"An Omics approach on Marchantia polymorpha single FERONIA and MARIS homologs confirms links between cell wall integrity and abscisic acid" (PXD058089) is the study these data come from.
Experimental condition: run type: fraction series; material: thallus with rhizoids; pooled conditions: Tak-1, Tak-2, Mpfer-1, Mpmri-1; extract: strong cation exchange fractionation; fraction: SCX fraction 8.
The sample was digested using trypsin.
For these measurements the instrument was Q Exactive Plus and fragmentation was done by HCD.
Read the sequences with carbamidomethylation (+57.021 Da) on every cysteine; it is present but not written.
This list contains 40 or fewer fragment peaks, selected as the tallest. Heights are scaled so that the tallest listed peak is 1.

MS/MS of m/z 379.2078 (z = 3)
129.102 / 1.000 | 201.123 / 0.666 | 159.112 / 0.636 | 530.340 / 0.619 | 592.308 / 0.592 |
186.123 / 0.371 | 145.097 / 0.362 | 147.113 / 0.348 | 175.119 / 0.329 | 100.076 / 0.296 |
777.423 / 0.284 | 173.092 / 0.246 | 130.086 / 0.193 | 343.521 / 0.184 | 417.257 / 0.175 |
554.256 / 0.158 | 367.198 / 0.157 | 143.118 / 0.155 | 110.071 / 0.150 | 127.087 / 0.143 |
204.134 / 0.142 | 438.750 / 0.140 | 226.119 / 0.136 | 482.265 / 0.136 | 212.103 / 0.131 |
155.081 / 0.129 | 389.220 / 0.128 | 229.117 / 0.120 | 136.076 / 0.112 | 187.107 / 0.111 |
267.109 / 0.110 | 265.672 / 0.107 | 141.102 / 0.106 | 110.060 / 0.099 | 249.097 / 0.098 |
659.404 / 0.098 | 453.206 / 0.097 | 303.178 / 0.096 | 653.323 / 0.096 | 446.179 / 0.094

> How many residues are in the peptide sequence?
11 amino acid residues.

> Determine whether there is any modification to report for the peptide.
No, nothing to report.

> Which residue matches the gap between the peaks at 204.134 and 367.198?
Observed difference: 163.064. Matching residue: tyrosine (Y). Residue mass: 163.063.

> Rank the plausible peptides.
ATSVGKPQYGK
Probability correct: 0.99

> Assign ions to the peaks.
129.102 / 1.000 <y1-H2O> | 201.123 / 0.666 <none> | 159.112 / 0.636 <none> | 530.340 / 0.619 <none> | 592.308 / 0.592 <y5> |
186.123 / 0.371 <y2-H2O> | 145.097 / 0.362 <a2> | 147.113 / 0.348 <y1> | 175.119 / 0.329 <none> | 100.076 / 0.296 <none> |
777.423 / 0.284 <y7> | 173.092 / 0.246 <b2> | 130.086 / 0.193 <y1-NH3> | 343.521 / 0.184 <none> | 417.257 / 0.175 <none> |
554.256 / 0.158 <none> | 367.198 / 0.157 <y3> | 143.118 / 0.155 <none> | 110.071 / 0.150 <none> | 127.087 / 0.143 <none> |
204.134 / 0.142 <y2> | 438.750 / 0.140 <y8 2+> | 226.119 / 0.136 <none> | 482.265 / 0.136 <y9 2+> | 212.103 / 0.131 <none> |
155.081 / 0.129 <b2-H2O> | 389.220 / 0.128 <y7 2+> | 229.117 / 0.120 <none> | 136.076 / 0.112 <imm Y> | 187.107 / 0.111 <y2-NH3> |
267.109 / 0.110 <none> | 265.672 / 0.107 <none> | 141.102 / 0.106 <none> | 110.060 / 0.099 <none> | 249.097 / 0.098 <none> |
659.404 / 0.098 <none> | 453.206 / 0.097 <none> | 303.178 / 0.096 <none> | 653.323 / 0.096 <none> | 446.179 / 0.094 <none>

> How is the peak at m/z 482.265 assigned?
The ion observed at m/z 482.265 is y9 2+. It represents the last 9 residues (SVGKPQYGK), charge 2+.